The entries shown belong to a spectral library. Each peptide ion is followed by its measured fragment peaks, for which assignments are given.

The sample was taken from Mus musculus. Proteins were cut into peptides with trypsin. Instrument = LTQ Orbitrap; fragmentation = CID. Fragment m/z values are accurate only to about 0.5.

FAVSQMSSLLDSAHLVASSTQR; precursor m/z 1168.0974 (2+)
- 1156.8 (100) [y11]
- 998.7 (90) [y9]
- 1444.5 (77)
- 649.5 (75) [y6]
- 1142.2 (72)
- 1445.4 (72)
- 1271.7 (70) [y12]
- 1272.8 (68) [y12 isotope]
- 748.6 (66) [y7]
- 1416.9 (66)
- 1384.8 (65) [y13]
- 1010.1 (61)
- 1587.9 (58) [b15]
- 1150.8 (56)
- 861.6 (52) [y8]
- 999.7 (51) [y9 isotope]
- 1149.9 (50)
- 1416.0 (46)
- 1135.7 (45)
- 1385.9 (42) [y13 isotope]
- 1085.9 (41)
- 1687.9 (41) [b16 isotope]
- 1157.6 (41) [y11 isotope]
- 1480.0 (41)
- 1671.9 (40) [y16]
- 1588.8 (39) [b15 isotope]
- 1686.9 (39) [b16]
- 1758.1 (37) [b17]
- 1474.7 (36) [b14]
- 578.4 (34) [y5]
- 1688.8 (33)
- 1156.1 (33)
- 1480.9 (31)
- 1146.9 (31)
- 1069.6 (29) [y10]
- 1151.8 (28)
- 1475.7 (27) [b14 isotope]
- 1584.9 (26) [y15]
- 1585.9 (26) [y15 isotope]
- 749.5 (26) [y7 isotope]
Posterior probability: 0.90

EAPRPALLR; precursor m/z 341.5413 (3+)
- 411.9 (100) [y7++]
- 325.1 (91)
- 401.4 (42) [y3]
- 332.0 (38)
- 323.2 (36)
- 324.3 (34)
- 280.3 (33) [b3-H2O]
- 335.1 (29)
- 462.2 (28)
- 311.9 (26) [b6++]
- 313.3 (25)
- 244.3 (21)
- 327.3 (21)
- 199.0 (19)
- 454.4 (19) [b4]
- 298.6 (18)
- 299.5 (18)
- 227.1 (18)
- 201.0 (16)
- 326.1 (15)
- 405.3 (14)
- 410.6 (14)
- 271.3 (13) [y2-NH3]
- 467.3 (13)
- 296.3 (11)
- 297.3 (11)
- 332.8 (11)
- 226.3 (11)
- 560.4 (10)
- 147.2 (10)
- 408.8 (9)
- 285.2 (8) [y5++]
- 288.4 (8) [y2]
- 175.2 (8) [y1]
- 229.3 (8)
- 243.4 (8)
- 242.2 (7)
- 349.0 (7)
- 167.0 (7)
- 228.3 (7)
Posterior probability: 0.98

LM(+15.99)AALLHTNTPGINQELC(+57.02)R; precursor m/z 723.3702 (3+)
- 954.8 (100) [y17++]
- 636.5 (61)
- 705.3 (47) [y5]
- 711.1 (46)
- 543.8 (44) [y9++]
- 806.1 (40)
- 714.2 (38)
- 822.6 (30)
- 546.3 (28)
- 702.1 (27) [y12++]
- 666.3 (26)
- 819.5 (26) [y6]
- 945.7 (26)
- 544.5 (25)
- 659.5 (25)
- 1082.6 (25) [b10]
- 711.8 (24)
- 675.3 (23)
- 769.3 (23)
- 1086.7 (22) [y9]
- 588.2 (21)
- 709.0 (19)
- 882.5 (19)
- 706.4 (18) [y5 isotope]
- 919.2 (17) [y16++]
- 687.9 (17)
- 735.4 (17)
- 577.1 (17)
- 796.8 (16) [b15++]
- 667.0 (16)
- 770.7 (15) [y13++]
- 883.7 (15) [y15++]
- 699.3 (14)
- 679.6 (13)
- 985.2 (13)
- 863.6 (13)
- 639.8 (13)
- 673.9 (13)
- 541.9 (12) [b10++]
- 715.0 (11)
Posterior probability: 0.99